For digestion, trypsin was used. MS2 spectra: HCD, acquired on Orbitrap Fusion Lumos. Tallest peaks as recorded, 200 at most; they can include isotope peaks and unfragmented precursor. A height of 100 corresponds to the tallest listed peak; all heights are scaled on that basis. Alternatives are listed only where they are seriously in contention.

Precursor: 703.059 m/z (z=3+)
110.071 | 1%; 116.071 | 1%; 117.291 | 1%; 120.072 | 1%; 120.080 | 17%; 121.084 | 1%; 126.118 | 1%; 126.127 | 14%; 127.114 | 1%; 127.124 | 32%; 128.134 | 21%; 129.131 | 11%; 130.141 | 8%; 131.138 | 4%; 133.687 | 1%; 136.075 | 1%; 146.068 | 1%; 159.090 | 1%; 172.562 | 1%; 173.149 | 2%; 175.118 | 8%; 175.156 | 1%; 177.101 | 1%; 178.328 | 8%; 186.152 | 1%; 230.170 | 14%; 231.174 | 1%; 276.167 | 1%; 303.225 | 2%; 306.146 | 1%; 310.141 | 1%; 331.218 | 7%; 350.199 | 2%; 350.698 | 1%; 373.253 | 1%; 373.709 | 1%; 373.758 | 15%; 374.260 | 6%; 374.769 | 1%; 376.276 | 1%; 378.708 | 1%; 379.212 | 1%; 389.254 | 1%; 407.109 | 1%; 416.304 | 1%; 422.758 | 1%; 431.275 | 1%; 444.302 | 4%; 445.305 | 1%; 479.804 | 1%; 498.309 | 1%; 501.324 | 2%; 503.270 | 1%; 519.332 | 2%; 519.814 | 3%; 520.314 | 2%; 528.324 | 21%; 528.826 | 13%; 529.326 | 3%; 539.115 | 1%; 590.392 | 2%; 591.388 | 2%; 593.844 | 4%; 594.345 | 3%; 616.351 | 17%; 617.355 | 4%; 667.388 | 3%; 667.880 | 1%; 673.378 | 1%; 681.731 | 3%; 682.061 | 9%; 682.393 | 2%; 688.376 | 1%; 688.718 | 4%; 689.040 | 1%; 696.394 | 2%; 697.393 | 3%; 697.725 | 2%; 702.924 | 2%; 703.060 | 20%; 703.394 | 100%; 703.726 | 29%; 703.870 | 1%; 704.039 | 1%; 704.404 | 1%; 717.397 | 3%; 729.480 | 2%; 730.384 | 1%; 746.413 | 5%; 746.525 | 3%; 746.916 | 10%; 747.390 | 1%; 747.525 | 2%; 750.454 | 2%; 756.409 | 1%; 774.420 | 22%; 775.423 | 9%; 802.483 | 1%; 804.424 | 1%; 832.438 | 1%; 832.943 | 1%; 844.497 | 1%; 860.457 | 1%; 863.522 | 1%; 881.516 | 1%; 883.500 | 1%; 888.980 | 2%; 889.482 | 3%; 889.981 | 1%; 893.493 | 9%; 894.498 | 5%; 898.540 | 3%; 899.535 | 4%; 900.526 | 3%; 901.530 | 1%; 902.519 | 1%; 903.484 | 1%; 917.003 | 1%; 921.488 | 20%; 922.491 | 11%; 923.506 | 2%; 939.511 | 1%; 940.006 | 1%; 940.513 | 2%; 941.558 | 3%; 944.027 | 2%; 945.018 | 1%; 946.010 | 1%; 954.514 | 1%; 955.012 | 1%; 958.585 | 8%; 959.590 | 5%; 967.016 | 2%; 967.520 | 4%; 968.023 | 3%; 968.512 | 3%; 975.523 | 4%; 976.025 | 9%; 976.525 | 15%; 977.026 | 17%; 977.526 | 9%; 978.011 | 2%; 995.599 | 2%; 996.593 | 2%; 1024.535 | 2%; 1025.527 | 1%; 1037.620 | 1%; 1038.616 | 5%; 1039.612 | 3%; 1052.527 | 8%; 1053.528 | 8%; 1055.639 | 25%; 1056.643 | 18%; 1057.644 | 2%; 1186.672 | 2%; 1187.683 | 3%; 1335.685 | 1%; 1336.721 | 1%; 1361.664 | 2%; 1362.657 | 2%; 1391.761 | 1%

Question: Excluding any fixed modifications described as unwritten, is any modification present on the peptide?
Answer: Yes: a TMT 6/10/11-plex tag on the N-terminus and a TMT 6/10/11-plex tag on K12.

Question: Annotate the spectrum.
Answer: 175.118 -> y1 +R | 276.167 -> y2 +T | 389.254 -> y3 +I | 373.758 -> y4 2+ +K(tmt) | 431.275 -> y5 2+ +D | 958.585 -> y6 +P | 1055.639 -> y7 +P | 528.324 -> y7 2+ | 1186.672 -> y8 +M | 593.844 -> y8 2+ | 746.413 -> y11 2+ +TGF | 832.438 -> y13 2+ +GD | 888.980 -> y14 2+ +L | 331.218 -> b1 +(tmt)-T | 444.302 -> b2 +L | 501.324 -> b3 +G | 616.351 -> b4 +D | 717.397 -> b5 +T | 774.420 -> b6 +G | 921.488 -> b7 +F | 1052.527 -> b8 +M | 1361.664 -> b11 +PPD | 729.480 -> y4-NH3 | 422.758 -> y5-NH3 2+ | 941.558 -> y6-NH3 | 1038.616 -> y7-NH3 | 519.814 -> y7-NH3 2+ | 756.409 -> b6-H2O | 903.484 -> b7-H2O | 303.225 -> a1 | 416.304 -> a2 | 893.493 -> a7 | 1024.535 -> a8 | 703.060 -> parent 3+ | 306.146 -> int TGF | 310.141 -> int PPD | 120.080 -> Imm-F | 230.170 -> tag ion | 126.118 -> reporter ion | 126.127 -> reporter ion | 127.124 -> reporter ion | 128.134 -> reporter ion | 129.131 -> reporter ion | 130.141 -> reporter ion | 131.138 -> reporter ion | 121.084 -> Imm-F isotope | 231.174 -> tag ion isotope | 374.260 -> y4 2+ isotope | 445.305 -> b2 isotope | 520.314 -> y7-NH3 2+ isotope | 528.826 -> y7 2+ isotope | 529.326 -> y7 2+ 2nd isotope | 594.345 -> y8 2+ isotope | 617.355 -> b4 isotope | 775.423 -> b6 isotope | 832.943 -> y13 2+ isotope | 889.482 -> y14 2+ isotope | 889.981 -> y14 2+ 2nd isotope | 894.498 -> a7 isotope | 922.491 -> b7 isotope | 959.590 -> y6 isotope | 1039.612 -> y7-NH3 isotope | 1053.528 -> b8 isotope | 1056.643 -> y7 isotope | 1057.644 -> y7 2nd isotope | 1187.683 -> y8 isotope | 1362.657 -> b11 isotope

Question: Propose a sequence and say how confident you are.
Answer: (tmt)-TLGDTGFMPPDK(tmt)ITR, 99%

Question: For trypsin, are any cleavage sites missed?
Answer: The chain stayed uncut after K12, which makes 1.

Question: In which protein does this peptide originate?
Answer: Serine/threonine-protein phosphatase PGAM5, mitochondrial (PGAM5, Q96HS1), residues 274 to 288.